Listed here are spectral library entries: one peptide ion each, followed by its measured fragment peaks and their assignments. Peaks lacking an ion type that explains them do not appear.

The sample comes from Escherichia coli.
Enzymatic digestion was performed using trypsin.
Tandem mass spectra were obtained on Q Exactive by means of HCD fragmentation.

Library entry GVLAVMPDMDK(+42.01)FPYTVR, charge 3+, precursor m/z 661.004
104.053/0.13 = imm(M);
120.081/0.65 = imm(F);
126.092/0.34 = imm(K(ac)-NH3);
129.102/0.39 = a2;
136.076/0.30 = imm(Y);
143.118/0.10 = imm(K(ac));
157.098/0.15 = b2;
157.134/0.13 = int(LA-CO);
171.113/0.09 = int(AV);
175.120/0.23 = y1;
185.092/0.07 = int(PD-CO);
185.129/0.15 = int(LA);
201.123/0.08 = int(TV);
213.087/0.18 = int(PD);
270.181/0.30 = b3;
284.197/0.08 = int(VLA);
313.222/0.05 = a4;
318.179/0.15 = y5^2+;
341.219/0.25 = b4;
344.125/0.06 = int(MPD);
375.236/0.10 = y3;
412.292/0.05 = a5;
440.289/0.09 = b5;
459.155/0.12 = int(PDMD);
538.300/0.15 = y4;
571.324/0.08 = b6;
618.329/0.08 = y5-NH3;
635.352/1.00 = y5;
705.842/0.10 = y11^2+;
782.420/0.32 = y6;
952.525/0.13 = y7;
1067.553/0.09 = y8;
1198.600/0.08 = y9;
1313.619/0.08 = y10;
1410.676/0.09 = y11
Posterior probability: 90%

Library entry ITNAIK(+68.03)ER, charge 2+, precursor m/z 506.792
102.055/0.03 = imm(E);
158.093/0.12 = y1-NH3;
175.119/0.31 = y1;
186.088/0.09 = int(NA);
187.144/0.47 = a2;
197.128/0.08 = b2-H2O;
198.087/0.03 = int(TN-H2O);
215.139/0.20 = b2;
216.098/0.11 = int(TN);
287.136/0.14 = y2-NH3;
304.161/0.06 = y2;
311.170/0.08 = b3-H2O;
329.185/0.06 = b3;
400.221/0.07 = b4;
483.256/0.10 = y3-NH3;
500.283/0.46 = y3;
613.367/0.50 = y4;
684.403/0.44 = y5;
781.419/0.11 = y6-NH3;
798.447/1.00 = y6;
882.467/0.09 = y7-NH3;
899.494/0.48 = y7
Posterior probability: 90%

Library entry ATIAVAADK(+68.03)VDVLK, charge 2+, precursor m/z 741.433
129.102/0.30 = y1-H2O;
130.086/0.18 = y1-NH3;
143.118/0.14 = int(AV-CO);
145.097/0.11 = a2;
147.113/0.30 = y1;
155.081/0.15 = b2-H2O;
157.134/0.16 = int(IA-CO);
171.113/0.23 = int(AV);
173.092/0.36 = b2;
185.129/0.27 = int(IA);
187.144/0.10 = int(TI-CO);
215.139/0.11 = int(TI);
242.150/0.11 = int(AVA);
260.197/0.18 = y2;
268.166/1.00 = b3-H2O;
284.198/0.11 = int(IAV);
286.176/0.48 = b3;
312.156/0.12 = int(DK(+68.03));
314.172/0.08 = int(VDV);
329.218/0.10 = a4;
339.203/0.14 = b4-H2O;
357.213/0.64 = b4;
359.266/0.17 = y3;
383.190/0.15 = int(ADK(+68.03));
411.226/0.09 = int(DK(+68.03)V);
438.270/0.17 = b5-H2O;
454.229/0.12 = int(AADK(+68.03));
456.282/0.08 = b5;
474.293/0.27 = y4;
526.254/0.08 = int(DK(+68.03)VD);
553.300/0.13 = b11-H2O^2+;
573.361/0.12 = y5;
769.488/0.15 = y6;
884.509/0.23 = y7;
955.546/0.45 = y8;
1026.586/0.82 = y9;
1125.656/0.34 = y10;
1196.688/0.23 = y11
Posterior probability: 90%